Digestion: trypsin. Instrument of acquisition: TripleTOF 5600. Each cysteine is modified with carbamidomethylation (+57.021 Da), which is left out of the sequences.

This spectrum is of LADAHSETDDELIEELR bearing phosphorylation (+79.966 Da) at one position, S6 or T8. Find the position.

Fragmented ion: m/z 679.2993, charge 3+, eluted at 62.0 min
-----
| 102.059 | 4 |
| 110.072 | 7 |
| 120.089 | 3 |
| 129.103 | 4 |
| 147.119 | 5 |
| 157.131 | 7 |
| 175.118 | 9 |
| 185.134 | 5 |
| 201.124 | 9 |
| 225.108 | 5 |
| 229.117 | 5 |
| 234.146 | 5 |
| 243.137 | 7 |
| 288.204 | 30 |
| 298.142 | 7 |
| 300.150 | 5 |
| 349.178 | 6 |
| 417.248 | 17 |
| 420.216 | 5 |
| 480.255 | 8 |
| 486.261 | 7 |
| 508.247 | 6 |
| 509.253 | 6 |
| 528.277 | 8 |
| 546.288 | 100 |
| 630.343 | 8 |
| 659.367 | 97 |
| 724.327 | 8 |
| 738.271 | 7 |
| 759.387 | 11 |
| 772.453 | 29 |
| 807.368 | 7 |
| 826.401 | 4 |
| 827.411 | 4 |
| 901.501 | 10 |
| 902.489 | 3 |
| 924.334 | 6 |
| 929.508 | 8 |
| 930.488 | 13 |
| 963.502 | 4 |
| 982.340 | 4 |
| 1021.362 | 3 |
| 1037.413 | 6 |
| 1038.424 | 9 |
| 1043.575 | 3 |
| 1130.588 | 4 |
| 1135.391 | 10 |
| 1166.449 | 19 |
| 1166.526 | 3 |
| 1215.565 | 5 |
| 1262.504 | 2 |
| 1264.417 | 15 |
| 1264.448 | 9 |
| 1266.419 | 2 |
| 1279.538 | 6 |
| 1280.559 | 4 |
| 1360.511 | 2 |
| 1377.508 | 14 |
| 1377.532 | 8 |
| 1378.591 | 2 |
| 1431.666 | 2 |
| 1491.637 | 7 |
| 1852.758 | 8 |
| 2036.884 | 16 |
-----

b6^2 at 298.142 and b7 at 724.327 will fit T8 but will not fit S6. Result: site T8, LADAHSET[+79.9663]DDELIEELR.

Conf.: 95%
Other possibilities: LADAHS[+79.9663]ETDDELIEELR - 5%
Matched peaks, taking the likeliest candidate: immonium H at 110.07, a2 at 157.13, y1 at 175.12, y2 at 288.20, b6^2 at 298.14, b3 at 300.15, y3 at 417.25, a5 at 480.26, b5 at 508.25, y4-H2O at 528.28, y4 at 546.29, y5 at 659.37, b7 at 724.33, y6 at 772.45, b8-H3PO4 at 807.37, y7 at 901.50, b10-H3PO4 at 1037.41, b10 at 1135.39, b11-H3PO4 at 1166.45, b11 at 1264.45, b12-H3PO4 at 1279.54, b12 at 1377.53